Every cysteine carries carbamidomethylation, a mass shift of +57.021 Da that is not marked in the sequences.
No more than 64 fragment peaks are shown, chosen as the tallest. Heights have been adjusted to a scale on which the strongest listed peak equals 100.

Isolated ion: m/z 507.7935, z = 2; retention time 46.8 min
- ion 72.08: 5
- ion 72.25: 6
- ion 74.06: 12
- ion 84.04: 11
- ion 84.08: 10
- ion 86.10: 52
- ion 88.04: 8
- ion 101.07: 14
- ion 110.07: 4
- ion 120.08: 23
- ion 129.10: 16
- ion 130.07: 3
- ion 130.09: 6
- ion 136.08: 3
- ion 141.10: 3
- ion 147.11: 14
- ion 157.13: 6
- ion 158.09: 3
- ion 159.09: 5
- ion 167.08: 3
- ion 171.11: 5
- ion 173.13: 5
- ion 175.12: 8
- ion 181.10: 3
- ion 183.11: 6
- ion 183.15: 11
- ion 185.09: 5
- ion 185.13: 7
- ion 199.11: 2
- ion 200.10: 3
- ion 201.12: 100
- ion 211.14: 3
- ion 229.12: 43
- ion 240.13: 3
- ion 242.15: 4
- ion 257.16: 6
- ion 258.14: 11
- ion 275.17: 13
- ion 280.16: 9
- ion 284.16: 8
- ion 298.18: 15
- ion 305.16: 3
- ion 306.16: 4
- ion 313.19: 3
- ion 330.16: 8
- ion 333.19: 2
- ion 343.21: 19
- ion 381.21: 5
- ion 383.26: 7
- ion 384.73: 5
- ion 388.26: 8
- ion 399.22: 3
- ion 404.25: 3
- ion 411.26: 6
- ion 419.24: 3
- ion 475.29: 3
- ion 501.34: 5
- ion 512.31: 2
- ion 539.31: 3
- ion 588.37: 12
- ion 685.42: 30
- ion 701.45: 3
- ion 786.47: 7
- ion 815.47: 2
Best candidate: DLTPSLIQK
Match confidence: very strong
Chemical formula: C45H79N11O15
Monoisotopic mass: 1013.5757 Da
Precursor error: -3.2 ppm
Intensity explained: 75%
Assignments: 74.06 (immonium T), 84.04 (immonium Q-17), 84.08 (immonium K-17), 86.10 (immonium L/I), 88.04 (a1), 101.07 (immonium Q), 129.10 (y1-18), 130.09 (y1-17), 147.11 (y1), 167.08 (PS-18 internal), 171.11 (TP-28 internal), 181.10 (TP-18 internal), 185.09 (PS internal), 199.11 (TP internal), 201.12 (a2), 229.12 (b2), 242.15 (IQ internal), 257.16 (y2-18), 258.14 (y2-17), 275.17 (y2), 280.16 (PSL-18 internal), 298.18 (PSL internal), 330.16 (b3), 343.21 (y6(2+)), 384.73 (y7-18(2+)), 388.26 (y3), 399.22 (LTPS internal), 411.26 (PSLI internal), 501.34 (y4), 539.31 (PSLIQ internal), 588.37 (y5), 685.42 (y6), 786.47 (y7)

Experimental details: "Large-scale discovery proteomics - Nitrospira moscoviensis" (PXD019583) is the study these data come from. Sample from Nitrospira moscoviensis. Sample details: run type: fraction series; strain: M-1; genome: NZ_CP011801.1; material: cells; medium: NOB mineral salts medium with nitrite; setting: membrane bioreactor, steady state; extract: soluble protein fraction, high pH reversed-phase fractionated; fraction: high pH fraction 8. Protein cleavage by trypsin. These spectra were measured on Q Exactive.